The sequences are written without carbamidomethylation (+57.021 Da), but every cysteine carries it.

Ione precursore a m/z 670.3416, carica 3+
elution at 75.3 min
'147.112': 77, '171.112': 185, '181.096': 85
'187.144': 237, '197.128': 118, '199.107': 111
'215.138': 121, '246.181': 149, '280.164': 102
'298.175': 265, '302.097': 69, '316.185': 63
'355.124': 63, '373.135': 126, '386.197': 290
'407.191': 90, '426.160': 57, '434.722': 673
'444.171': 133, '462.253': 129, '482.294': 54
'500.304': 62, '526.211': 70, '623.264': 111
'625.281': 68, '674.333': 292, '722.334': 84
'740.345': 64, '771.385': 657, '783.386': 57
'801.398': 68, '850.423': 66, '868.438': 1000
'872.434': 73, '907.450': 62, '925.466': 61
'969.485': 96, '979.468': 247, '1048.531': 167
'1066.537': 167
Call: LTTLAN[Deamidated]GEAAPTPPPDSEVK (95%)
PTMs: deamidation on N6
Elemental formula: C87H141N21O33
Calculated monoisotopic mass: 2008.0001 Da
Precursor mass error: +1.4 ppm
Bonds covered: 13 of 19
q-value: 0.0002
Taxon: Mus musculus
Neutral mass: 2008.003 Da
Explained peaks: y8 = 868.44; y8++ = 434.72; y7 = 771.39; y6 = 674.33; y7++ = 386.20; b3-H2O = 298.18; a2 = 187.14; internal PT-CO = 171.11; y10-H2O = 1048.53; y10 = 1066.54; y2 = 246.18; y4 = 462.25; internal AN[Deamidated]GE = 373.14; b2 = 215.14; b2-H2O = 197.13; internal PT = 199.11; internal PPPDSE = 623.26; y9 = 969.49; internal PPPD = 407.19; internal PT-H2O = 181.10; y1 = 147.11; b9 = 872.43; internal PPDSE = 526.21; internal N[Deamidated]GE = 302.10; internal PPDSEV = 625.28; b8 = 801.40; y8-H2O = 850.42; b3 = 316.19; b5 = 500.30; b10-H2O = 925.47; b8-H2O = 783.39; b5-H2O = 482.29

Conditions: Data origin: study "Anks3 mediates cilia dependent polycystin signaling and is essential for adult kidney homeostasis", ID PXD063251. The biological material was derived from Mus musculus. Experimental condition: strain: Pkd1 flox/flox; Pax8rtTA; TetOCre; material: primary kidney cell culture; extract: anti-Anks3 immunoprecipitate, 75 kDa gel band. Digestion: trypsin. The mass spectrometer was Q Exactive Plus.